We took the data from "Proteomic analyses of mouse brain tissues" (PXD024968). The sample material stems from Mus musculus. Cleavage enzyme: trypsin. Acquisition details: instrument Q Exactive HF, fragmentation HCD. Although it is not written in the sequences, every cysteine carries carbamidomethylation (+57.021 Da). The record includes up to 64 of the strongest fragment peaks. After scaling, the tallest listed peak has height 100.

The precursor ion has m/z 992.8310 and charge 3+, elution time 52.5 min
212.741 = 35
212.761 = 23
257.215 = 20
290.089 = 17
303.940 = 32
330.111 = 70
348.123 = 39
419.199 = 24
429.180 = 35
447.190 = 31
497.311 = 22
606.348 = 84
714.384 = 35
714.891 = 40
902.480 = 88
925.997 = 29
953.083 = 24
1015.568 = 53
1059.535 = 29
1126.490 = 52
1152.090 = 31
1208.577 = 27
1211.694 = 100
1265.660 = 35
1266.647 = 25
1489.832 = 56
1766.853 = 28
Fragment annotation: 330.11 (b3-H2O), 348.12 (b3), 419.20 (a4), 429.18 (b4-H2O), 447.19 (b4), 606.35 (y10²⁺), 902.48 (y7), 926.00 (y17²⁺), 1015.57 (y8), 1126.49 (b9), 1152.09 (y20²⁺), 1211.69 (y10), 1265.66 (y22²⁺)
Best match: ESMVVQWHEPINNGGSPVIGYHLERK
Assignment confidence: 0.90
Chemical formula: C132H202N38O39S | Precursor error: -0.0 ppm | Share of listed intensity explained: 62% | Cleavages seen: 7 of 25